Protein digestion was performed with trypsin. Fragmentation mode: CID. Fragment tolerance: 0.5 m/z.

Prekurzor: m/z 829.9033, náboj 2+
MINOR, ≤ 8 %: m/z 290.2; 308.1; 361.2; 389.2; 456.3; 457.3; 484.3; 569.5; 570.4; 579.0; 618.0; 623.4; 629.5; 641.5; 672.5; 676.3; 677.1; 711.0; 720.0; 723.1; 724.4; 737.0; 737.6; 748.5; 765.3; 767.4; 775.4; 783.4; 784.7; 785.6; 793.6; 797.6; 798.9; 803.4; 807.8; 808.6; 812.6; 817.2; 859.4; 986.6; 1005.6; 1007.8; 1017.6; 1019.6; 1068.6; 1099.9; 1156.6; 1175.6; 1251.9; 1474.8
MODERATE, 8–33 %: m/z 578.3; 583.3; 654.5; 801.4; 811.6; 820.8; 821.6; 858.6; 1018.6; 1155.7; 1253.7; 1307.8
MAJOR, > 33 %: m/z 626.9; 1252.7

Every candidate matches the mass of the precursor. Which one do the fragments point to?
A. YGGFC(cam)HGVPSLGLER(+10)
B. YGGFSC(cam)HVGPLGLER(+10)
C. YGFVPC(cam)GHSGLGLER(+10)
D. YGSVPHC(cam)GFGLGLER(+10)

Answer: D

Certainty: 99%
Fragment matches: 484.3 y4 | 654.5 y6 | 858.6 y8 | 1018.6 y9 | 1155.7 y10 | 578.3 y10^2+ | 1252.7 y11 | 626.9 y11^2+ | 720.0 y13^2+ | 748.5 y14^2+ | 308.1 b3 | 641.5 b6 | 801.4 b7 | 1005.6 b9 | 1175.6 b11 | 1474.8 b14 | 290.2 b3-H2O | 623.4 b6-H2O | 820.8 precursor-H2O^2+ | 859.4 y8 isotope | 1019.6 y9 isotope | 1156.6 y10 isotope | 1253.7 y11 isotope